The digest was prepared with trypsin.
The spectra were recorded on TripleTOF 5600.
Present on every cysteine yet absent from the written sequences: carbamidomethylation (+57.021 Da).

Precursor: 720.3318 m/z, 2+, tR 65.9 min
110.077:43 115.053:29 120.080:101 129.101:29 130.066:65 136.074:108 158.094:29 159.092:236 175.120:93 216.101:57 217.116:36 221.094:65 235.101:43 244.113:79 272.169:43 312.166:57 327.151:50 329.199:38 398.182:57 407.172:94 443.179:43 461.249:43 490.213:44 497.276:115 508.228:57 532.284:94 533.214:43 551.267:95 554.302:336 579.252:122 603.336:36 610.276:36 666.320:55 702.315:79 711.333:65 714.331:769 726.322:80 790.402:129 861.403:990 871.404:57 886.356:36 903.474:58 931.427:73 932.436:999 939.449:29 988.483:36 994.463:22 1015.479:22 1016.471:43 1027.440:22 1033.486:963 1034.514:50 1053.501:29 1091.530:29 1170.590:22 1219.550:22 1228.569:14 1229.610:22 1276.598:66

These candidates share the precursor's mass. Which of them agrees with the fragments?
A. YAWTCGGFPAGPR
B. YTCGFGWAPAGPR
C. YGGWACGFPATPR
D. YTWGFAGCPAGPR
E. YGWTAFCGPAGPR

Best fit: E
The counts of b and y ions that match are 5 for A, 5 for B, 6 for C, 9 for D and 18 for E.

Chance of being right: 99%
Ions assigned: 932.436 y9, 861.403 y8, 1033.486 y10, 714.331 y7, 554.302 y6, 159.092 imm. W, 579.252 b5, 497.276 y5, 136.074 imm. Y, 120.080 imm. F, 407.172 b3, 175.120 y1, 726.322 b6, 1276.598 y12, 221.094 b2, 711.333 precursor-18^2, 312.166 y3-17, 508.228 b4, 490.213 b4-18, 272.169 y2, 1016.471 y10-17, 329.199 y3, 610.276 y11^2, 886.356 b7, 158.094 y1-17, 1015.479 y10-18, 1219.550 y11